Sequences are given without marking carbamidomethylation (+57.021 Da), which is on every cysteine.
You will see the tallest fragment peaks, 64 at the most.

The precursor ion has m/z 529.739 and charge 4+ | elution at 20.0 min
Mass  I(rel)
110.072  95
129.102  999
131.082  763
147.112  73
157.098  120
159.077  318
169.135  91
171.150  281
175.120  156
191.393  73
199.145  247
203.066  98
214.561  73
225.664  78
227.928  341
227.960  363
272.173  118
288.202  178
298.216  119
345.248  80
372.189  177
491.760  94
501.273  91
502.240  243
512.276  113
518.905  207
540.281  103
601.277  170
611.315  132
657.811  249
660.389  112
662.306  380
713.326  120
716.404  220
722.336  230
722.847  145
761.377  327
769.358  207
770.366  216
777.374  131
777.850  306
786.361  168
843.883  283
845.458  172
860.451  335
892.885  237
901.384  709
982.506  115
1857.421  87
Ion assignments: y1 (175.120), y2 (288.202), y6 (716.404), y7 (845.458), y8 (982.506), y8²⁺ (491.760), y10²⁺ (657.811), y11²⁺ (722.336), y12²⁺ (786.361), y13²⁺ (843.883), y14²⁺ (901.384), b2 (159.077), y11-H2O²⁺ (713.326), y12-NH3²⁺ (777.850), y14-NH3²⁺ (892.885), a2 (131.082), GV-CO internal (129.102), GV internal (157.098), KEN internal (372.189), imm H (110.072)
Putative peptide: SAGVDDQENW(+31.99)HEGKENIR
Estimated confidence: very likely, 90%
Other candidates: nothing close
Share of listed intensity explained: 53%
Cleavages seen: 11 of 17
Protein: Cytosol aminopeptidase (Lap3, Q9CPY7)
Protein positions: 105-122
Species: Mus musculus
Residues whose order the peaks leave open: S1-A2, G3-V4, N9-W10, G13-N16

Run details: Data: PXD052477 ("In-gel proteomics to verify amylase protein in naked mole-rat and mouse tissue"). Organisms in this study: Mus musculus and Heterocephalus glaber. Recorded for this sample: extract: in-gel tryptic digest. Digestion protease: trypsin. Instrument: Orbitrap Exploris 480; fragmentation: HCD.